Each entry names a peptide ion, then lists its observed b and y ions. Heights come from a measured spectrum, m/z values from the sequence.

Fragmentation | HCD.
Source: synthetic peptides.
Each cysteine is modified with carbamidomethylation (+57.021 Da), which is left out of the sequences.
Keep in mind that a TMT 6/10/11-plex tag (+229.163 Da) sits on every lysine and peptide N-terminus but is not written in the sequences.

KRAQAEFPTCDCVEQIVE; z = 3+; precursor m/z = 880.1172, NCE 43
[148.060, 0.18] "y1";[247.129, 0.16] "y2";
[294.218, 0.02] "b1^2+";[372.268, 0.03] "b2^2+";
[471.816, 0.07] "b4^2+";[507.335, 0.08] "b5^2+";
[571.856, 0.93] "b6^2+";[587.428, 0.09] "b1";
[645.390, 0.84] "b7^2+";[693.917, 0.15] "b8^2+";
[743.529, 0.04] "b2";[744.440, 0.35] "b9^2+";
[824.456, 0.06] "b10^2+";[881.969, 1.00] "b11^2+";
[942.625, 0.03] "b4";[961.984, 0.11] "b12^2+";
[1011.519, 0.04] "b13^2+";[1013.662, 0.02] "b5";
[1076.040, 0.05] "b14^2+";[1142.705, 0.12] "b6";
[1289.773, 0.10] "b7"

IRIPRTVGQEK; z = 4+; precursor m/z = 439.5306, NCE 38
[250.181, 0.44] "b2^2+";[253.163, 0.01] "y2^2+";
[289.203, 0.08] "b5^3+";[306.723, 0.05] "b3^2+";
[322.885, 0.06] "b6^3+";[343.254, 0.09] "b1";
[355.250, 0.02] "b4^2+";[374.915, 0.06] "b8^3+";
[376.276, 1.00] "y1";[417.601, 0.10] "b9^3+";
[433.300, 0.05] "b5^2+";[460.616, 0.09] "b10^3+";
[483.824, 0.03] "b6^2+";[499.355, 0.03] "b2";
[505.318, 0.60] "y2";[561.869, 0.37] "b8^2+";
[572.338, 0.25] "y8^2+";[625.898, 0.06] "b9^2+";
[628.880, 0.12] "y9^2+";[633.377, 0.05] "y3";
[690.398, 0.16] "y4";[789.467, 0.03] "y5";
[890.514, 0.01] "y6"

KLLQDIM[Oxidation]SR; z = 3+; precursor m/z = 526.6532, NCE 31
[175.119, 0.11] "y1";[262.151, 0.04] "y2";
[294.218, 0.13] "b1^2+";[350.760, 0.18] "b2^2+";
[407.302, 0.29] "b3^2+";[409.186, 0.01] "y3";
[471.331, 0.14] "b4^2+";[522.270, 0.19] "y4";
[528.845, 1.00] "b5^2+";[585.387, 0.23] "b6^2+";
[587.428, 0.02] "b1";[637.297, 0.04] "y5";
[658.904, 0.14] "b7^2+";[702.420, 0.08] "b8^2+";
[765.356, 0.08] "y6";[878.440, 0.04] "y7";
[991.524, 0.03] "y8"

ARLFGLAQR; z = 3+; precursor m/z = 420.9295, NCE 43
[175.119, 1.00] "y1";[229.158, 0.12] "b2^2+";
[285.700, 0.14] "b3^2+";[303.178, 0.13] "y2";
[359.234, 0.35] "b4^2+";[374.215, 0.64] "y3";
[444.287, 0.19] "b6^2+";[457.308, 0.08] "b2";
[544.320, 0.59] "y5";[570.393, 0.10] "b3";
[691.389, 0.24] "y6";[717.461, 0.29] "b4";
[804.473, 0.08] "y7";[887.566, 0.07] "b6"